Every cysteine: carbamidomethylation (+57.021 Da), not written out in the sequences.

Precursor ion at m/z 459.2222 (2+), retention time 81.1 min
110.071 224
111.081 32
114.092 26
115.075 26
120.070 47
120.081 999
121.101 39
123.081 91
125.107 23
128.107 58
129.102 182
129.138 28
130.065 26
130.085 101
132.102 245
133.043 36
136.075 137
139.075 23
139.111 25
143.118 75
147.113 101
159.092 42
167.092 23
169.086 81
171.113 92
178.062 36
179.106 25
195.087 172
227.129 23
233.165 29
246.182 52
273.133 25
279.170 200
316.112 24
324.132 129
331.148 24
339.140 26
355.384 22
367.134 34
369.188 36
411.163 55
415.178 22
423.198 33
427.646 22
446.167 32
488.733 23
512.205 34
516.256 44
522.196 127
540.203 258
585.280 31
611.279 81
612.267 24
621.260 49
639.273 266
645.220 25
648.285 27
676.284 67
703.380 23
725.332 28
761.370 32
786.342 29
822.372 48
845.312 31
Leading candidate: GHESEVFI, secure, 99%
Modified residues: none | Calculated monoisotopic mass: 916.4290 Da | Mass error: +0.9 ppm | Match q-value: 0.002 | Specificity: one end was not made by the enzyme | Stretches of unproven order: G1-H2
Assigned peaks: {"110.071": "Imm-H", "114.092": "y1-H2O+", "120.081": "Imm-F", "132.102": "y1+", "167.092": "a2+", "195.087": "b2+", "279.170": "y2+", "324.132": "b3+", "411.163": "b4+", "522.196": "b5-H2O+", "540.203": "b5+", "611.279": "a6+", "621.260": "b6-H2O+", "639.273": "b6+", "786.342": "b7+"}

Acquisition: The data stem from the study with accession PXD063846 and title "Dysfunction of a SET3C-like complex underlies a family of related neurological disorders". Source species: Mus musculus. Sample details: strain: Flp-In T-REx 293; material: cells; genotype: TBLR1 knockout; treatment: bait: wild-type TBLR1-mCherry. Enzyme: trypsin. The fragments were produced by HCD.